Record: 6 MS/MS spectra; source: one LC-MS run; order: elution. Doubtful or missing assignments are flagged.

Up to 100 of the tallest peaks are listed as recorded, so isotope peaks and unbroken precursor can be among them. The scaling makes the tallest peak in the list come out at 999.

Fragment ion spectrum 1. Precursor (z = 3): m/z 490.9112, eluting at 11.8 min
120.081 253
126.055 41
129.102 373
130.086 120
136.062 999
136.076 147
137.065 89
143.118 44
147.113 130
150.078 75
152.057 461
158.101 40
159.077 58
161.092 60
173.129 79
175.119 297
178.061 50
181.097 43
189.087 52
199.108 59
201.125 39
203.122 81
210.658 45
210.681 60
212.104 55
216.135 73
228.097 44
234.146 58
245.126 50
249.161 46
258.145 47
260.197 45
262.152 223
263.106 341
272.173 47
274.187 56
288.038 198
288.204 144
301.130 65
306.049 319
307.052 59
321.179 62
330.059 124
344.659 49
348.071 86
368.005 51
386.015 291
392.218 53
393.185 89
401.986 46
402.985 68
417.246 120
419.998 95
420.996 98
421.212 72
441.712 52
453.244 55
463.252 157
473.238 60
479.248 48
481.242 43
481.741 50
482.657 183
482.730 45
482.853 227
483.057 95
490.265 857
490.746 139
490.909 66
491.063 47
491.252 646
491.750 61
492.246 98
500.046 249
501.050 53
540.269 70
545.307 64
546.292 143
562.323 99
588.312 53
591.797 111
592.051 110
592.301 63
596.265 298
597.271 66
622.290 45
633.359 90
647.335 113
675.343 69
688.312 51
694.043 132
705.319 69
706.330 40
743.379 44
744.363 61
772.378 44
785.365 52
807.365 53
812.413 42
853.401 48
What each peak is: 147.113 (y1), 234.146 (y2), 321.179 (y3), 161.092 (y3 2+), 392.218 (y4), 463.252 (y5), 562.323 (y6), 633.359 (y7), 189.087 (b2), 129.102 (y1-H2O), 130.086 (y1-NH3), 216.135 (y2-H2O)
Top candidate: TSTGSASSSAAVAASSK picked at isotope +1
Match confidence: 90%
Protein's organism: Homo sapiens

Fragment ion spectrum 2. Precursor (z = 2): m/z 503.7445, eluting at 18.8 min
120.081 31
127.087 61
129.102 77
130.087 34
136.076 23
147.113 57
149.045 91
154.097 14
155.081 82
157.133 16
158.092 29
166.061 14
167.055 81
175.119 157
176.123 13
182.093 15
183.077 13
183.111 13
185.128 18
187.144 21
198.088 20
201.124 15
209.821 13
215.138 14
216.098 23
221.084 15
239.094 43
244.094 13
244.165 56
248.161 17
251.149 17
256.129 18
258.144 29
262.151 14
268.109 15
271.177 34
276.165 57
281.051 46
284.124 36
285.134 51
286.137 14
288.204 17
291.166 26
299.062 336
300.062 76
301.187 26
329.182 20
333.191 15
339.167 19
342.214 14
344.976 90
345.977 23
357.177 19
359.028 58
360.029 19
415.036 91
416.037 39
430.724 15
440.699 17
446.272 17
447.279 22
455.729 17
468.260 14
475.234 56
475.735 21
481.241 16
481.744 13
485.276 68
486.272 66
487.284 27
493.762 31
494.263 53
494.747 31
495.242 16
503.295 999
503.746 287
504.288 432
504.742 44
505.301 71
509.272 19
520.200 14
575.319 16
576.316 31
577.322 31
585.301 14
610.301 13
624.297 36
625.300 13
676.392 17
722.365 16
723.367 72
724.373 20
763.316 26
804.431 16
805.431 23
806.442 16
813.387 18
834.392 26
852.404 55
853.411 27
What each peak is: 147.113 (y1), 244.165 (y2), 301.187 (y3), 487.284 (y5), 624.297 (y6), 723.367 (y7), 852.404 (y8), 475.234 (y9 2+), 155.081 (b2), 284.124 (b3), 520.200 (b5), 763.316 (b8), 129.102 (y1-H2O), 130.087 (y1-NH3), 834.392 (y8-H2O), 127.087 (a2), 256.129 (a3), 503.746 (parent 2+), 475.735 (y9 2+ isotope), 625.300 (y6 isotope), 724.373 (y7 isotope), 853.411 (y8 isotope)
Top candidate: GPEVDVSGPK with a sodium ion in place of a proton (+21.982 Da); the site is not settled
Match confidence: 90%
Protein's organism: Homo sapiens

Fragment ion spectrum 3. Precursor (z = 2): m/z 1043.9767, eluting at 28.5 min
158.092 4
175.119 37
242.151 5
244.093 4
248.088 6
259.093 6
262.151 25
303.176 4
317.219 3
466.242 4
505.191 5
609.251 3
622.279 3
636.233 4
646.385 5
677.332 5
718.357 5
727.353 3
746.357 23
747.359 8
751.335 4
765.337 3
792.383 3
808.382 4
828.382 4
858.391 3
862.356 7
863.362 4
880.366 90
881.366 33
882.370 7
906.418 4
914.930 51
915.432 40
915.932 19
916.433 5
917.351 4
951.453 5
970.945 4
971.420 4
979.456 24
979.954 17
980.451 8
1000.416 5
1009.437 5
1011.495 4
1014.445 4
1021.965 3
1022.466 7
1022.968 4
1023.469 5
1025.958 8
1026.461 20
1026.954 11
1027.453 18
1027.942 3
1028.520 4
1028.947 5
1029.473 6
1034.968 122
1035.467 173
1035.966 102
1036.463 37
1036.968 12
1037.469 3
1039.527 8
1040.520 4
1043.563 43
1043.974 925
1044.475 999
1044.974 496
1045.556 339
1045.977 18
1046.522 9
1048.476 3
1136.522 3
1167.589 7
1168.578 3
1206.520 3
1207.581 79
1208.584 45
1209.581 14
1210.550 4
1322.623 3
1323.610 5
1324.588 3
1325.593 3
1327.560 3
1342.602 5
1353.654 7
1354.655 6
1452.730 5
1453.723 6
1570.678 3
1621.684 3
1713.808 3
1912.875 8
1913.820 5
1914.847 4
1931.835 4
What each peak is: -
Top candidate: no reliable match

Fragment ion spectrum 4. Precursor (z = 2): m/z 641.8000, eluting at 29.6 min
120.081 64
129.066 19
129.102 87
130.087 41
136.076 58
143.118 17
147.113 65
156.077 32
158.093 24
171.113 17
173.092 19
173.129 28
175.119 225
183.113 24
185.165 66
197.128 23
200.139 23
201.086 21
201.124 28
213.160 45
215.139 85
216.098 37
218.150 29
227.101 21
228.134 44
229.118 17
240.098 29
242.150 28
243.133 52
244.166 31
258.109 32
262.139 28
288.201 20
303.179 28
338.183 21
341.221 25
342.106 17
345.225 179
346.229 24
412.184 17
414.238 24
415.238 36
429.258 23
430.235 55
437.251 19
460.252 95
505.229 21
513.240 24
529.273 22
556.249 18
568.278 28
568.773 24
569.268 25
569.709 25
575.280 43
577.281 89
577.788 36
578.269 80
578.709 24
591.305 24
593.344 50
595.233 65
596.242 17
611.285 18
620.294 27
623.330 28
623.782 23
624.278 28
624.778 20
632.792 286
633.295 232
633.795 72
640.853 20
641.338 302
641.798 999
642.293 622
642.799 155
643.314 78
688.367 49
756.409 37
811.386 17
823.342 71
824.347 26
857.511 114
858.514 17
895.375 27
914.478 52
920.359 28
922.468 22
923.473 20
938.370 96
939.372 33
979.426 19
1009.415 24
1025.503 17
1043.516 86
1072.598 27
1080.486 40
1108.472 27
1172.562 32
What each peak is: 175.119 (y1), 345.225 (y3), 460.252 (y4), 575.280 (y5), 688.367 (y6), 1025.503 (y9), 513.240 (y9 2+), 577.281 (y10 2+), 258.109 (b2), 595.233 (b5), 823.342 (b7), 938.370 (b8), 1009.415 (b9), 1108.472 (b10), 158.093 (y1-NH3), 895.375 (y8-NH3), 568.278 (y10-H2O 2+), 240.098 (b2-H2O), 920.359 (b8-H2O), 1080.486 (a10), 632.792 (parent-H2O 2+), 641.798 (parent 2+), 346.229 (y3 isotope), 577.788 (y10 2+ isotope), 596.242 (b5 isotope), 633.295 (parent-H2O 2+ isotope), 633.795 (parent-H2O 2+ 2nd isotope), 824.347 (b7 isotope), 939.372 (b8 isotope)
Top candidate: EQISDIDDAVR + a sodium ion in place of a proton (+21.982 Da) (site open)
Match confidence: 90%
Protein's organism: Homo sapiens

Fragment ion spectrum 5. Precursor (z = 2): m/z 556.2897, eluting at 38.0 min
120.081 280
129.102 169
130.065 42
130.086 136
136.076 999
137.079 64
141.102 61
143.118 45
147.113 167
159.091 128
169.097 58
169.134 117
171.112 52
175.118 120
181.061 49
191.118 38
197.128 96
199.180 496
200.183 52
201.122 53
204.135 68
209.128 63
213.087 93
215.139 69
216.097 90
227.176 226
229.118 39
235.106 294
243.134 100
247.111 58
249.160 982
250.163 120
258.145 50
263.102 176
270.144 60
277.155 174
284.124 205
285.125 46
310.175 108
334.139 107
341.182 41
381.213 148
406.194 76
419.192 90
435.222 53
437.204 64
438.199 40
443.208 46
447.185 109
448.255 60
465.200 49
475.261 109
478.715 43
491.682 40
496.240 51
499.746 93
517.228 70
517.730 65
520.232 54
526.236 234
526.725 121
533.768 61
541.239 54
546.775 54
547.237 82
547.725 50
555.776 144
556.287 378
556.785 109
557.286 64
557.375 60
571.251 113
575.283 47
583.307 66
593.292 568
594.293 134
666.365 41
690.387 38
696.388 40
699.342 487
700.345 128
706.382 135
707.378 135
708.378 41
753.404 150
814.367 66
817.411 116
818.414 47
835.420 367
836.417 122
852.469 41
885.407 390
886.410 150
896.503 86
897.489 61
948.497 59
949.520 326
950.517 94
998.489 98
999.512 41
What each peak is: 147.113 (y1), 593.292 (y5), 706.382 (y6), 835.420 (y7), 948.497 (y8), 277.155 (b2), 406.194 (b3), 129.102 (y1-H2O), 130.086 (y1-NH3), 575.283 (y5-H2O), 817.411 (y7-H2O), 249.160 (a2), 556.287 (parent 2+), 136.076 (imm(Y)), 137.079 (imm(Y) isotope), 250.163 (a2 isotope), 556.785 (parent 2+ isotope), 557.286 (parent 2+ 2nd isotope), 594.293 (y5 isotope), 818.414 (y7-H2O isotope), 836.417 (y7 isotope)
Top candidate: YLEIDLSMK
Match confidence: 75%
Competing matches: something unlisted (25%)

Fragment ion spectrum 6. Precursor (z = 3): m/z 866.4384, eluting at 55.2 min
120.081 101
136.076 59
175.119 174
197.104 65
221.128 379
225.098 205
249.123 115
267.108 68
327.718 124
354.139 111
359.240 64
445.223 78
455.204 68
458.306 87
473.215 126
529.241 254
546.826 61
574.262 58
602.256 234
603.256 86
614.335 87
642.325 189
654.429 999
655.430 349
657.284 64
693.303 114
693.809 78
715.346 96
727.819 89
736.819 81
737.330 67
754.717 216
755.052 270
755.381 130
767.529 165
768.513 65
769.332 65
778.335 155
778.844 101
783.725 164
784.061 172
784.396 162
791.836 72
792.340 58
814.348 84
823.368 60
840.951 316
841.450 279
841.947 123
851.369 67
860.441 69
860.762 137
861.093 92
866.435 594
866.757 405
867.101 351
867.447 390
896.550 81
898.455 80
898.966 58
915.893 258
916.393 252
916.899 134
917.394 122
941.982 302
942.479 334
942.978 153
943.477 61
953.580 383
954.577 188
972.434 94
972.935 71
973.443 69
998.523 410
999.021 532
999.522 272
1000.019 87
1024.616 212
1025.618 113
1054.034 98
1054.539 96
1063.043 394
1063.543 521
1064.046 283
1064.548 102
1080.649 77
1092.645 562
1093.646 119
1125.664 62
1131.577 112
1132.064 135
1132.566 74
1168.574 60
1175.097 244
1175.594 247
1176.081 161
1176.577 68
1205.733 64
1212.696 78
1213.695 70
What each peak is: 175.119 (y1), 359.240 (y3), 458.306 (y4), 654.429 (y6), 327.718 (y6 2+), 896.550 (y8), 953.580 (y9), 1024.616 (y10), 1125.664 (y11), 1212.696 (y12), 898.455 (y17 2+), 941.982 (y18 2+), 998.523 (y19 2+), 1063.043 (y20 2+), 1131.577 (y21 2+), 754.717 (y21 3+), 1175.097 (y22 2+), 783.725 (y22 3+), 249.123 (b2), 473.215 (b4), 602.256 (b5), 715.346 (b6), 693.303 (b12 2+), 736.819 (b13 2+), 851.369 (b16 2+), 915.893 (b17 2+), 972.434 (b18 2+), 1054.034 (y20-H2O 2+), 455.204 (b4-H2O), 727.819 (b13-H2O 2+), 778.335 (b14-H2O 2+), 221.128 (a2), 445.223 (a4), 574.262 (a5), 860.762 (parent-NH3 3+), 866.435 (parent 3+), 197.104 (internal SH-CO), 225.098 (internal SH), 267.108 (internal HE), 354.139 (internal SHE), 120.081 (imm(F)), 603.256 (b5 isotope), 655.430 (y6 isotope), 693.809 (b12 2+ isotope), 755.052 (y21 3+ isotope), 755.381 (y21 3+ 2nd isotope), 784.061 (y22 3+ isotope), 784.396 (y22 3+ 2nd isotope), 861.093 (parent-NH3 3+ isotope), 916.393 (b17 2+ isotope), 916.899 (b17 2+ 2nd isotope), 917.394 (b17 2+ 3rd isotope), 942.479 (y18 2+ isotope), 942.978 (y18 2+ 2nd isotope), 943.477 (y18 2+ 3rd isotope), 954.577 (y9 isotope), 972.935 (b18 2+ isotope), 973.443 (b18 2+ 2nd isotope), 999.021 (y19 2+ isotope), 999.522 (y19 2+ 2nd isotope), 1000.019 (y19 2+ 3rd isotope), 1025.618 (y10 isotope), 1054.539 (y20-H2O 2+ isotope), 1063.543 (y20 2+ isotope), 1064.046 (y20 2+ 2nd isotope), 1064.548 (y20 2+ 3rd isotope), 1175.594 (y22 2+ isotope), 1213.695 (y12 isotope)
Top candidate: TFSHELSDFGLESTAGEIPVVAIR with a sodium ion in place of a proton (+21.982 Da); the site is not settled
Match confidence: 90%
Protein's organism: Homo sapiens

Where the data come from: Sample organism: Homo sapiens. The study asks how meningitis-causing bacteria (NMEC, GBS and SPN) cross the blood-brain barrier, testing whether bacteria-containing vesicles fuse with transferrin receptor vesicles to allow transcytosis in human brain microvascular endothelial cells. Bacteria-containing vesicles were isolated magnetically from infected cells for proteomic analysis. Sample details: strain: HBMEC (human brain microvascular endothelial cells). Enzymatic digestion was performed using trypsin. Fragmentation by HCD; spectra measured on Q Exactive HF.